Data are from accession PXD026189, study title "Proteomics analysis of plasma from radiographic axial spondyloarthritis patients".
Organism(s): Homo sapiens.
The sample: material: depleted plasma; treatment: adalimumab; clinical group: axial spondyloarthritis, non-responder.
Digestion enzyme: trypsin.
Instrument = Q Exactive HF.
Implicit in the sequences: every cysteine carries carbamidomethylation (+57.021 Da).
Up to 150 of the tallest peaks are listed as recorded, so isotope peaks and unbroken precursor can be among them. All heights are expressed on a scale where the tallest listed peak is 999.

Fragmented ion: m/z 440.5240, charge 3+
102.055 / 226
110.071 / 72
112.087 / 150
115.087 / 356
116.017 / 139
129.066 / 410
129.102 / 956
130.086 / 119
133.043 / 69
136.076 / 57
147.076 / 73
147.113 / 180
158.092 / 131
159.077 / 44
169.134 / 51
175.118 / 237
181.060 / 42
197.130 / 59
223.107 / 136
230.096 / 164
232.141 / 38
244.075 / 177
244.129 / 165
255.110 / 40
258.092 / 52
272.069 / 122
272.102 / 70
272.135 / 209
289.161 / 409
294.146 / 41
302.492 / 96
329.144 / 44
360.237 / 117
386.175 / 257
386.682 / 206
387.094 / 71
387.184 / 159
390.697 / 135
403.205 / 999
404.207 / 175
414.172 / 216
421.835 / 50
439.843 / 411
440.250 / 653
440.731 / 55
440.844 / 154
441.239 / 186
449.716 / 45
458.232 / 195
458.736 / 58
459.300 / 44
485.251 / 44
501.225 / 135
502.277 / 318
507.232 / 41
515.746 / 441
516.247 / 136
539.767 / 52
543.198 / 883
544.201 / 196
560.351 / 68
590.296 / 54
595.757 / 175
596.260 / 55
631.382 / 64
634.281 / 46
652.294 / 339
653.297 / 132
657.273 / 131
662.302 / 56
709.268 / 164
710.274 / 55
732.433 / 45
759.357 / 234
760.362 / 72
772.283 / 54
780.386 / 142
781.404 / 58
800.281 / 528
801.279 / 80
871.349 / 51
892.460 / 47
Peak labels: a1 102.055 | imm. R-NH3 112.087 | imm. C(cam) 133.043 | y1-NH3 158.092 | y1 175.118 | int(PC-CO) 230.096 | y2 232.141 | int(PC) 258.092 | b2-H2O 272.069 | b4-H2O(2+) 272.102 | y3-NH3 272.135 | y3 289.161 | y4-NH3 386.175 | b3-H2O 387.094 | y4 403.205 | y4 13C 404.207 | y8-NH3(2+) 449.716 | y8(2+) 458.232 | y8(2+) 13C 458.736 | y5-NH3 485.251 | y5 502.277 | y9-NH3(2+) 507.232 | y9(2+) 515.746 | y9(2+) 13C 516.247 | b4-H2O 543.198 | b4-H2O 13C 544.201 | y10(2+) 595.757 | y10(2+) 13C 596.260 | y6 662.302 | y7 759.357 | y7 13C 760.362 | b6-H2O 800.281 | b6-H2O 13C 801.279
Interpretation: ECDRPCVNGGR, probability 0.99
PTMs: only the fixed ones; Explained intensity: 49%; Bonds covered: 10 of 10; Protein match: Attractin (ATRN, O75882); Position in protein: 100-110; Protein's organism: Homo sapiens; Order not fixed by the main ion series: none
Apparently also in the isolation window: AATGECTATVGKR (3+), giving b3 244.129 | y3 360.237 | y4 459.300 | y5 560.351 | y7 732.433